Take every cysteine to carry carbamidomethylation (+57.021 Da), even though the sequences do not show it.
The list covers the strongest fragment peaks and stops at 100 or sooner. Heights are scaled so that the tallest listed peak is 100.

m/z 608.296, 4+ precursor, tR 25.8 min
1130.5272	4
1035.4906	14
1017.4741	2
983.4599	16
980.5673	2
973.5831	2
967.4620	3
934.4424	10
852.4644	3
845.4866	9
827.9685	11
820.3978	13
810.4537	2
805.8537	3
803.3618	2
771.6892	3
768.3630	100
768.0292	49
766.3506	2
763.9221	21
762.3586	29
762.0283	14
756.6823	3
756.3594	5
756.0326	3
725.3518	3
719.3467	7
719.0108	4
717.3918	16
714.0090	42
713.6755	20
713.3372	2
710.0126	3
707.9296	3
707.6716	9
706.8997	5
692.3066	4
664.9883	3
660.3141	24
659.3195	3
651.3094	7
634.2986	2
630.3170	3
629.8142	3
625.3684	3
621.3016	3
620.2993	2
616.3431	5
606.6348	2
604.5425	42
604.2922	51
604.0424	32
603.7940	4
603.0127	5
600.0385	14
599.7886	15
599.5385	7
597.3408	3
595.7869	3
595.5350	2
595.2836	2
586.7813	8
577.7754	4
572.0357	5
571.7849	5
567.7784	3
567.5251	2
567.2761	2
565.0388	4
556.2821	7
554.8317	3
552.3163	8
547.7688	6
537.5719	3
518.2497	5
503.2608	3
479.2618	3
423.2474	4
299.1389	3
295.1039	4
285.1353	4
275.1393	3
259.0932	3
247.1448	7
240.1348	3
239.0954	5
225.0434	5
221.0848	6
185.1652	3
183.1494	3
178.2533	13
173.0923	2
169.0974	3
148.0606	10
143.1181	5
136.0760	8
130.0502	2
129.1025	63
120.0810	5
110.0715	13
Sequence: KYYTRLGNDFHTNKRVCEE
Certainty: very strong, 99%
Modifications: only the fixed ones
Formula: C105H160N32O33S
Monoisotopic mass: 2429.1546 Da
Explained intensity: 54%
Bonds covered: 12 of 18
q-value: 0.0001
Measured neutral mass: 2429.155 Da
Residues whose order the peaks leave open: R5-L6, G7-D9, R15-E18
Peak labels:
imm(H): 110.0715
imm(F): 120.0810
y1-H2O+: 130.0502
imm(Y): 136.0760
y1+: 148.0606
y2-H2O+: 259.0932
b2-NH3+: 275.1393
y8++: 518.2497
b9-NH3++: 547.7688
b4+: 556.2821
y9-H2O++: 577.7754
y9++: 586.7813
parent-H2O++++: 603.7940
parent-NH3++++: 604.0424
parent-NH3++++ 13C: 604.2922
parent-NH3++++ 13C2: 604.5425
b10-NH3++: 621.3016
b10++: 629.8142
b10++ 13C: 630.3170
y10-H2O++: 651.3094
y16+++: 659.3195
y10++: 660.3141
y5+: 692.3066
y17+++: 713.6755
y17+++ 13C: 714.0090
y18+++: 768.0292
y18+++ 13C: 768.3630
y13++: 803.3618
y6+: 820.3978
y7+: 934.4424
y8-H2O+: 1017.4741
y8+: 1035.4906

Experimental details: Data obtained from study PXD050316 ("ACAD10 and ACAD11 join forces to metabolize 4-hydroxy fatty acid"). Sampled organism(s): Homo sapiens. Peptides were generated by digestion with Glu-C. Peptides were fragmented with HCD and the spectra were recorded on Orbitrap Fusion Lumos.